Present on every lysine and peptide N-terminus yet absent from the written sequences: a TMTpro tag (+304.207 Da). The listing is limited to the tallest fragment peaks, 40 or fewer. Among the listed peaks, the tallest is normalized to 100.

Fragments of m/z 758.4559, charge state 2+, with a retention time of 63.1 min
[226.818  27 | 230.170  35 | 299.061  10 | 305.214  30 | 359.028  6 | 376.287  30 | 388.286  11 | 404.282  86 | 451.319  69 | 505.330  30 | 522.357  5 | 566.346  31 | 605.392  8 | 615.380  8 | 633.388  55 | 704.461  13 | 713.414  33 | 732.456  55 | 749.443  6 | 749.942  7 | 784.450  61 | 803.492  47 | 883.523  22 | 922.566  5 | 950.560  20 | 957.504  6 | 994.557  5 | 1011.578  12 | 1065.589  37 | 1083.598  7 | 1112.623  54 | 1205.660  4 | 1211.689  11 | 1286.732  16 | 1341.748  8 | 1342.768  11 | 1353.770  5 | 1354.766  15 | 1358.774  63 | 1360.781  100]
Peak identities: b1 = 404.282; y1 = 451.319; y4 = 784.450; b3 = 633.388; b4 = 732.456; y7 = 1112.623; b5 = 803.492; b7 = 1065.589; y3 = 713.414; y2 = 566.346; a1 = 376.287; b2 = 505.330; whole tag = 305.214; y5 = 883.523; b6 = 950.560; a4 = 704.461; y6 = 1011.578; b3-H2O = 615.380; a3 = 605.392; parent-NH3++ = 749.942; parent-H2O++ = 749.443; a6 = 922.566; y6-NH3 = 994.557
Proposed peptide: VTQVAFDK (confidence 0.99)
Mods: only the fixed ones | Formula: C57[13C]14H116N12[15N]4O19 | Precursor mass error: +1.2 ppm | Neutral mass: 1514.897 Da | Order taken from the database: none

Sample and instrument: Enzyme used for proteolysis: trypsin. Spectra were acquired on Orbitrap Fusion Lumos.